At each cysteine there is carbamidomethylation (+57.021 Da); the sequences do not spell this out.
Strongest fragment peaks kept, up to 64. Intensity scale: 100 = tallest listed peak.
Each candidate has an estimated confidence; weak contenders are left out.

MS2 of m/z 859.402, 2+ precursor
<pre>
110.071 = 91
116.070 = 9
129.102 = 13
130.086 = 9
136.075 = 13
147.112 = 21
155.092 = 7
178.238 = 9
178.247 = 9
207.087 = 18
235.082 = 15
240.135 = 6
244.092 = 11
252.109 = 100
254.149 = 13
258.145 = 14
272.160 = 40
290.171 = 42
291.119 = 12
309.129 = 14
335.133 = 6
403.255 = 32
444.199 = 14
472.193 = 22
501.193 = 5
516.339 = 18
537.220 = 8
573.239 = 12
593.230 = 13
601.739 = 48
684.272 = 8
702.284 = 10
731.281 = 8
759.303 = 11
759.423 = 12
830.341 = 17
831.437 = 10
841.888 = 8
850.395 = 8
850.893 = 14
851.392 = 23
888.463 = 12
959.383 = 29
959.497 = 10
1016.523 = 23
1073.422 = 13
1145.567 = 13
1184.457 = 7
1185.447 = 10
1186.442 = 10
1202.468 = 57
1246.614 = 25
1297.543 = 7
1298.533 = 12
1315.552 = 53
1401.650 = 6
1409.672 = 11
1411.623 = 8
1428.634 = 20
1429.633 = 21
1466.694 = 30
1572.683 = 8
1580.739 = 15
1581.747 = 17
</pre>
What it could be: {"HNGYTEGAENELIE(+14.02)K": "very likely, 90%"}
Modifications: methylation on E14 | Theoretical neutral mass: 1716.7955 Da | Share of listed intensity explained: 88% | Bond coverage: 14 of 14 | Measured neutral mass: 1716.789 Da | Stretches of unproven order: none
Explained peaks:
147.112,y1
290.171,y2
403.255,y3
516.339,y4
759.423,y6
888.463,y7
959.497,y8
1016.523,y9
1145.567,y10
1246.614,y11
1409.672,y12
1466.694,y13
1580.739,y14
252.109,b2
309.129,b3
472.193,b4
573.239,b5
702.284,b6
759.303,b7
830.341,b8
959.383,b9
1073.422,b10
537.220,b10^2+
1202.468,b11
601.739,b11^2+
1315.552,b12
1428.634,b13
129.102,y1-H2O
130.086,y1-NH3
272.160,y2-H2O
235.082,b2-NH3
291.119,b3-H2O
684.272,b6-H2O
1184.457,b11-H2O
1185.447,b11-NH3
593.230,b11-NH3^2+
1297.543,b12-H2O
1298.533,b12-NH3
444.199,a4
850.395,parent-H2O^2+
850.893,parent-NH3^2+
244.092,int EN
335.133,int NGY
110.071,Imm-H
136.075,Imm-Y
851.392,parent-NH3^2+ isotope
1186.442,b11-NH3 isotope
1429.633,b13 isotope
1581.747,y14 isotope

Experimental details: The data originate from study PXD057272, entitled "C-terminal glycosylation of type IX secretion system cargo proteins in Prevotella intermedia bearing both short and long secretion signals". The sample is from Prevotella intermedia ATCC 25611 = DSM 20706. Conditions of this sample: strain: ATCC 25611; medium: brain-heart infusion and tryptic soy broth with hemin, vitamin K and cysteine; time: 24 h growth. Proteolysis: trypsin. Instrument used: Orbitrap Fusion Lumos. Fragmentation used: HCD.